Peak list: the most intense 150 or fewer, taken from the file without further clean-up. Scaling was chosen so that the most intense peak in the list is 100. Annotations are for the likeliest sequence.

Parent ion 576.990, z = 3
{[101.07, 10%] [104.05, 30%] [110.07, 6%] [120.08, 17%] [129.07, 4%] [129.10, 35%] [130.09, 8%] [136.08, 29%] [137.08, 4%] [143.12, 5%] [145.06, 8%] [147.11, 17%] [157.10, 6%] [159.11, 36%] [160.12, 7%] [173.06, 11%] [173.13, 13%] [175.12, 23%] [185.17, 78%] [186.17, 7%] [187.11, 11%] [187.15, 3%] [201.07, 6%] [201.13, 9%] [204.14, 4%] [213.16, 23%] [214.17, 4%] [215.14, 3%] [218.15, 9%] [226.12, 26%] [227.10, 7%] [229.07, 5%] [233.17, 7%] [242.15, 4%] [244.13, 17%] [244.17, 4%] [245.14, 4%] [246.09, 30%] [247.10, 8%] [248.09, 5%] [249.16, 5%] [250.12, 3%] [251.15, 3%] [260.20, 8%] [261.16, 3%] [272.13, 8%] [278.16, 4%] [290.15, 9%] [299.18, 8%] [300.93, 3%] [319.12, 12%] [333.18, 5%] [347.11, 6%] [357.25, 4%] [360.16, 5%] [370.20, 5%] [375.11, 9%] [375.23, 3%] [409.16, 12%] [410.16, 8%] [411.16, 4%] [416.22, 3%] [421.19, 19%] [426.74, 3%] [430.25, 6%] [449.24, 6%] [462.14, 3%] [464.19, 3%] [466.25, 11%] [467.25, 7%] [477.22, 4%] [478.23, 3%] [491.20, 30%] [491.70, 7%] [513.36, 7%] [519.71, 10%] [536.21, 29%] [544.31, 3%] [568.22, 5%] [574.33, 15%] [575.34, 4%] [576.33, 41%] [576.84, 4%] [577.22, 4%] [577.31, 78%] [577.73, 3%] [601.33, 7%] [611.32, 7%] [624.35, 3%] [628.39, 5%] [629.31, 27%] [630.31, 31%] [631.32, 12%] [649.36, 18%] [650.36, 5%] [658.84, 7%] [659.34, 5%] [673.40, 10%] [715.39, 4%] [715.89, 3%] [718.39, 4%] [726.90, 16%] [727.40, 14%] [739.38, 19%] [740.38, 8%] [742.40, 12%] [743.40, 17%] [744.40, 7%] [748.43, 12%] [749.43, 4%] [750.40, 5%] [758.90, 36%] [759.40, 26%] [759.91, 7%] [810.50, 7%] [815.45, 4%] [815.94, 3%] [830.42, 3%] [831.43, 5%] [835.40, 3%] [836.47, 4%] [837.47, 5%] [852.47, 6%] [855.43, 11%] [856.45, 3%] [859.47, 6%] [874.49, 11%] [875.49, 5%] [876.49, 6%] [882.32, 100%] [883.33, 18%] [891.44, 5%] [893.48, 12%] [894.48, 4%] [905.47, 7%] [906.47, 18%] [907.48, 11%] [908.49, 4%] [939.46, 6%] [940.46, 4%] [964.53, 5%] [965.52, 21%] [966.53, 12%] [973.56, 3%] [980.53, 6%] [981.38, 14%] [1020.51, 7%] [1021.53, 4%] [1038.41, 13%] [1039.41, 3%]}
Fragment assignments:
  147.11 y1
  260.20 y2
  357.25 y3
  513.36 y4
  628.39 y5
  874.49 y7
  973.56 y8
  544.31 y9++
  601.33 y10++
  658.84 y11++
  715.39 y12++
  758.90 y13++
  815.45 y14++
  213.16 b2
  129.10 y1-H2O
  130.09 y1-NH3
  810.50 y7-CH4SO
  726.90 y13-CH4SO++
  750.40 y13-NH3++
  624.35 b6-H2O
  185.17 a2
  104.05 immonium M
  186.17 a2 iso1
  214.17 b2 iso1
  659.34 y11++ iso1
  715.89 y12++ iso1
  727.40 y13-CH4SO++ iso1
  759.40 y13++ iso1
  759.91 y13++ iso2
Top hit: VISLDNNVM[Oxidation]VDRPLK
Confidence: secure, 99%
Close rivals: none in contention
PTMs: oxidation on M9
Calculated mass: 1727.9240 Da
Backbone bonds with an ion: 13 of 14
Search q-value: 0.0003
Neutral mass: 1727.948 Da
Order not fixed by the main ion series: M9-V10
Looks chimeric with: MNYIYGYAR [z=2] - y1 175.12, b2 246.09, b3 409.16, y4 466.25, y5 629.31, y6 742.40, y7 905.47

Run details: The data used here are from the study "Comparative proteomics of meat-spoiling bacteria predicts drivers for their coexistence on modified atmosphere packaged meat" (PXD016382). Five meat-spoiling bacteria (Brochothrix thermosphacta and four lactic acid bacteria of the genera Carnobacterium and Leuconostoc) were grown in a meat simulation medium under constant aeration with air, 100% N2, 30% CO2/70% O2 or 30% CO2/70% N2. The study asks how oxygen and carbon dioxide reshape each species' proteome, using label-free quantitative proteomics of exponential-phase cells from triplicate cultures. Recorded for this sample: material: bacterial cells; medium: meat simulation medium; time: exponential growth phase. Proteins were digested with trypsin. Instrument and fragmentation method: Q Exactive HF-X, HCD.